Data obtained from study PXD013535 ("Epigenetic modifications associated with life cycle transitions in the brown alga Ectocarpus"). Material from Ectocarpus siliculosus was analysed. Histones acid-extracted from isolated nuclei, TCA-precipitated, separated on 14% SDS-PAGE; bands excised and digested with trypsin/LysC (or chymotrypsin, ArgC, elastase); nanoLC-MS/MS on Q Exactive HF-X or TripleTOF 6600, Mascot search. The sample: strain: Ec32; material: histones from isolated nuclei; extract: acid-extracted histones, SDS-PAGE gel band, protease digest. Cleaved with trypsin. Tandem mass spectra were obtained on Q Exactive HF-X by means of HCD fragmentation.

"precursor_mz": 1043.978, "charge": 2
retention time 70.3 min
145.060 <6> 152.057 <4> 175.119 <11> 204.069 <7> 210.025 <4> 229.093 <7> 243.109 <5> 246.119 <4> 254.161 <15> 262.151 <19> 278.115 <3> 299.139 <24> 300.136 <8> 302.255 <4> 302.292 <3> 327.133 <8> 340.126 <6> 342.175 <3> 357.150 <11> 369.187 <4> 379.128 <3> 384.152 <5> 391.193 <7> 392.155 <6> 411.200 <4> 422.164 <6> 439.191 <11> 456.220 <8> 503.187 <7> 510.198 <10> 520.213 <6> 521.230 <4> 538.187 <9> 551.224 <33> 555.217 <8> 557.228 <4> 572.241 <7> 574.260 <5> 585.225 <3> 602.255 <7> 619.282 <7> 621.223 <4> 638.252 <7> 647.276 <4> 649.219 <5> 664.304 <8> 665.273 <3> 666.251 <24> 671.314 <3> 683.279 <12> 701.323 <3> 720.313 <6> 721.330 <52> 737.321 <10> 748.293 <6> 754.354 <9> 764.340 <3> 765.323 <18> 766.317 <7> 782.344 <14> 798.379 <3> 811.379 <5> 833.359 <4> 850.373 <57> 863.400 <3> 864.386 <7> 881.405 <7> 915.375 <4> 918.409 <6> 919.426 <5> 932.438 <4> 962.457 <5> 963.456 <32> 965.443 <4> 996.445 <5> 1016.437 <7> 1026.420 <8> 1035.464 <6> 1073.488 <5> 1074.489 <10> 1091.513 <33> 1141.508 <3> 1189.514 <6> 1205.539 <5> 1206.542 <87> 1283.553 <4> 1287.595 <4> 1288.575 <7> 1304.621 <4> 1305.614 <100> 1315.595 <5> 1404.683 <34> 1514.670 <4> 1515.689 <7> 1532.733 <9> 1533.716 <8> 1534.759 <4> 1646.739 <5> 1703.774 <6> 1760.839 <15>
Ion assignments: 175.119 is y1, 262.151 is y2, 391.193 is y3, 551.224 is y4, 664.304 is y5, 721.330 is y6, 850.373 is y7, 963.456 is y8, 1091.513 is y9, 1206.542 is y10, 1305.614 is y11, 1404.683 is y12, 1532.733 is y13, 1703.774 is y15, 1760.839 is y16, 962.457 is y17++, 327.133 is b2, 384.152 is b3, 555.217 is b5, 683.279 is b6, 782.344 is b7, 881.405 is b8, 996.445 is b9, 647.276 is y5-NH3, 833.359 is y7-NH3, 1073.488 is y9-H2O, 1074.489 is y9-NH3, 1189.514 is y10-NH3, 1287.595 is y11-H2O, 1288.575 is y11-NH3, 1515.689 is y13-NH3, 538.187 is b5-NH3, 665.273 is b6-H2O, 666.251 is b6-NH3, 764.340 is b7-H2O, 765.323 is b7-NH3, 863.400 is b8-H2O, 864.386 is b8-NH3, 299.139 is a2, 754.354 is a7, 1035.464 is precursor-NH3++, 229.093 is int(GGN), 243.109 is int(NQ), 278.115 is int(YGG), 342.175 is int(NQV), 357.150 is int(GGNQ), 392.155 is int(YGGN)
Proposed sequence: YYGGNQVVDQIEGLC[+57.0215]Q[+0.9840]SR
Reliability: near certain, 99%
Modifications: carbamidomethylation on C15 and deamidation on Q16 | Calculated monoisotopic mass: 2085.9426 Da | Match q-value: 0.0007 | Taxon: Ectocarpus siliculosus